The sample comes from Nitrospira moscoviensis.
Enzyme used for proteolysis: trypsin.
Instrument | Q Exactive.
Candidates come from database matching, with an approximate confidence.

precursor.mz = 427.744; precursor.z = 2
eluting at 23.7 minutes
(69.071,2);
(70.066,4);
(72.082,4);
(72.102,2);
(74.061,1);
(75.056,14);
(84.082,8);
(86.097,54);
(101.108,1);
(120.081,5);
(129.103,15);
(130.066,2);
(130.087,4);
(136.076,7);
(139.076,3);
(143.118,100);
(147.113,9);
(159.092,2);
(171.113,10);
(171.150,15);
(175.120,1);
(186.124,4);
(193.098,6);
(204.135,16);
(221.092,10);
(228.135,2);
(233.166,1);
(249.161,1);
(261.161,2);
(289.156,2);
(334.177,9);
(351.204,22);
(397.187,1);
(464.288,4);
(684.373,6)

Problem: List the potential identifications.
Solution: GIGYIFGK
Chance of being right: 0.99

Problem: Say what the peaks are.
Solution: y1 at 147.113; y2 at 204.135; y3 at 351.204; y4 at 464.288; y6 at 684.373; b2 at 171.113; b3 at 228.135; y1-H2O at 129.103; y1-NH3 at 130.087; y2-H2O at 186.124; y3-NH3 at 334.177; a2 at 143.118; int GY-CO at 193.098; int GY at 221.092; int IF-CO at 233.166; int IF at 261.161; Imm-K-NH3 at 84.082; Imm-L/I at 86.097; Imm-K at 101.108; Imm-F at 120.081; Imm-Y at 136.076

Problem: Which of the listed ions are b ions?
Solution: b2 and b3.

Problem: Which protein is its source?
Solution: ATP synthase subunit c (atpE, A0A0K2GHY7), residues 14 to 21.

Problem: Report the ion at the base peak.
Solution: For m/z 143.118, the assignment is a2: the first 2 residues (GI), charge 1+, minus CO.